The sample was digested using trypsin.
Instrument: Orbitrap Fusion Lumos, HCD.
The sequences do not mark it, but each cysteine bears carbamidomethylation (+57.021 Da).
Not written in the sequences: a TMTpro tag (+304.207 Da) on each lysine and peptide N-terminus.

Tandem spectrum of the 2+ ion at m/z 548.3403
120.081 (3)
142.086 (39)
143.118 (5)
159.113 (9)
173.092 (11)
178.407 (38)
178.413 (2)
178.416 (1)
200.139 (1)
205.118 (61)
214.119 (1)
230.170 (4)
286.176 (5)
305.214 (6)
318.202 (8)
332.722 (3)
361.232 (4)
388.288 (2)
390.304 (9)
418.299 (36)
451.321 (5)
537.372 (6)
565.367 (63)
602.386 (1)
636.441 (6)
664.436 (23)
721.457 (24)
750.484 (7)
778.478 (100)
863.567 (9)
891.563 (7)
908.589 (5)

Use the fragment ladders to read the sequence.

Precursor neutral mass is 1094.666 Da (m/z 548.3403, charge state 2+).

b ions: N-terminus first, starting mass one proton (1.007):
b1 418.299: +417.292 = L/I with the terminal +304.21
b2 565.367: +147.068 = F
b3 664.436: +99.069 = V
b4 721.457: +57.021 = G
b5 778.478: +57.021 = G
b6 891.563: +113.085 = L/I
Delta (MH+ - H2O - last b): 186.10 = possibly S + V

What the steps support is LFVGGL<186.10>; they leave the rest open. Mass does not tell L from I, so L stands for either.

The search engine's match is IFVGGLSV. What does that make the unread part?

SV accounts for the 186.10 gap (calc. 186.100).
Peptide mass: 1094.666 Da (calculated).

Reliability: confident
Ion assignments: imm. F (120.081) | y2 (205.118) | internal VGG (214.119) | whole tag (305.214) | y3 (318.202) | a1 (390.304) | b1 (418.299) | a2 (537.372) | b2 (565.367) | a3 (636.441) | b3 (664.436) | b4 (721.457) | a5 (750.484) | b5 (778.478) | a6 (863.567) | b6 (891.563)